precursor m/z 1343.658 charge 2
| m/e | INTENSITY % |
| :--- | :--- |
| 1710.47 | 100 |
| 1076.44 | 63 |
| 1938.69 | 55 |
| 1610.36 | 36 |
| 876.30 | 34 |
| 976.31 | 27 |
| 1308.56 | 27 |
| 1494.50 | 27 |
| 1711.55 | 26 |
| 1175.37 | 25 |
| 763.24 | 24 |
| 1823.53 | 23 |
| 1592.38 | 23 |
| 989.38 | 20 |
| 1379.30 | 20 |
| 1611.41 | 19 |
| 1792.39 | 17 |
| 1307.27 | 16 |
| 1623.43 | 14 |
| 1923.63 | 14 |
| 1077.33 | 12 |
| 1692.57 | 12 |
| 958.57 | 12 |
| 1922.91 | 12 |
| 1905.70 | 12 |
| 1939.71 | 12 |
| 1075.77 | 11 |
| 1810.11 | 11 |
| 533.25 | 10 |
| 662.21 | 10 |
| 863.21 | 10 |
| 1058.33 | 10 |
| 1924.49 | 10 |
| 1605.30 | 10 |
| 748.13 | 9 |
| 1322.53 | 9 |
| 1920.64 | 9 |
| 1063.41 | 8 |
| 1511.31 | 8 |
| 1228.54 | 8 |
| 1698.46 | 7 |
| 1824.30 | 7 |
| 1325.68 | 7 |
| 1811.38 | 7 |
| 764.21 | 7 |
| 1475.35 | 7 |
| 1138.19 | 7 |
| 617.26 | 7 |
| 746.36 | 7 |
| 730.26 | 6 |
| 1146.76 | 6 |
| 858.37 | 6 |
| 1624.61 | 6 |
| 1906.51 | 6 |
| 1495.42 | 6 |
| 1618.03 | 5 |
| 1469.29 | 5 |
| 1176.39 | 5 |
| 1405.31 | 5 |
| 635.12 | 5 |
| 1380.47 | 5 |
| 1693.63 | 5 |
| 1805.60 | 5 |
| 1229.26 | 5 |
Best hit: TEYQLIDISEDGFVSLLTENGNTK 99%
Molecular formula: C117H184N28O44; Calculated mass: 2685.3021 Da; Species: Oryza sativa; Precursor neutral mass: 2685.301 Da
Identified fragments: y16+ (1710.47) | y10+ (1076.44) | y18+ (1938.69) | b14+ (1610.36) | y8+ (876.30) | b8+ (976.31) | y14+ (1494.50) | y16+ 13C (1711.55) | y11+ or b10-NH3+ (1175.37) | y7+ (763.24) | y17+ (1823.53) | b14-H2O+ (1592.38) | y9+ (989.38) | y13+ (1379.30) | b14+ 13C (1611.41) | b11+ (1307.27) | y15+ (1623.43) | b17+ (1923.63) | y10+ 13C (1077.33) | y16-H2O+ (1692.57) | b17-H2O+ (1905.70) | y18+ 13C (1939.71) | y5+ (533.25) | y6+ (662.21) | b7+ (863.21) | y10-H2O+ (1058.33) | b17+ 13C (1924.49) | b6+ (748.13) | y12+ (1322.53) | y18-H2O+ (1920.64) | b9+ (1063.41) | b13+ (1511.31) | y22++ (1228.54) | y7+ 13C (764.21) | b5-H2O+ (617.26) | b6-H2O+ (730.26) | y21++ (1146.76) | y8-H2O+ (858.37) | y15+ 13C (1624.61) | b17-H2O+ 13C (1906.51) | y14+ 13C (1495.42) | b5+ (635.12) | y13+ 13C (1380.47) | y17-H2O+ (1805.60)

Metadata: Organism: Oryza sativa. Sample details: material: undifferentiated cultured cells; extract: tryptic digest. Proteins were subjected to digestion with trypsin. MS used: LTQ Orbitrap. Fragment tolerance: 0.5 m/z.